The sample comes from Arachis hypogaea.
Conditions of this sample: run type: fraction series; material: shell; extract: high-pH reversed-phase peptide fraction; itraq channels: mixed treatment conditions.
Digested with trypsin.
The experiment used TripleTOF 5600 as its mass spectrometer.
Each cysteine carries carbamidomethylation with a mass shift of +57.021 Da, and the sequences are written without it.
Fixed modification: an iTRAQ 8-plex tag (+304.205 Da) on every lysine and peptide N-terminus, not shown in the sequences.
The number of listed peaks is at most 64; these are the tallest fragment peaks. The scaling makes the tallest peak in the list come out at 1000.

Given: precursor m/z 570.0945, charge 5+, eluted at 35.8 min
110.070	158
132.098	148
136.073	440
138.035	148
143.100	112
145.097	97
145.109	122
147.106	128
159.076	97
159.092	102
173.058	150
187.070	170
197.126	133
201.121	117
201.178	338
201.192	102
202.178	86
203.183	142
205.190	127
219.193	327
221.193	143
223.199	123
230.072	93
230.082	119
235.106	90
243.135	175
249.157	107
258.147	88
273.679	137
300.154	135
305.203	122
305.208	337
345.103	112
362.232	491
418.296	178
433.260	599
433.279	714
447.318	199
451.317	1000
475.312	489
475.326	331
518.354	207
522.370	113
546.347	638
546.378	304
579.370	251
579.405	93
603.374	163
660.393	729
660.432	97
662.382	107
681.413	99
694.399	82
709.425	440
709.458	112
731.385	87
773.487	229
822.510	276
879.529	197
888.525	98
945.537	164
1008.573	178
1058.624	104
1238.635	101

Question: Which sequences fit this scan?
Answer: GLAGGLN[Deamidated]GLNSSAMIDGGDFDGAK - 0.95

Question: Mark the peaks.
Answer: 451.317 [y1]; 579.370 [y3]; 694.399 [y4]; 362.232 [b1]; 475.312 [b2]; 546.347 [b3]; 603.374 [b4]; 660.393 [b5]; 773.487 [b6]; 888.525 [b7]; 945.537 [b8]; 1058.624 [b9]; 447.318 [a2]; 518.354 [a3]; 345.103 [internal DGGD]

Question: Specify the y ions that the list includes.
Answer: y1, y3 and y4.

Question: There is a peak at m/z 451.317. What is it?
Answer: Peak at m/z 451.317, assigned y1: the last residue (K), charge 1+.

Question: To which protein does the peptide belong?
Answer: NADPH-protochlorophyllide oxidoreductase (Ahy_A08g040226, A0A445BZ81), residues 249 to 272.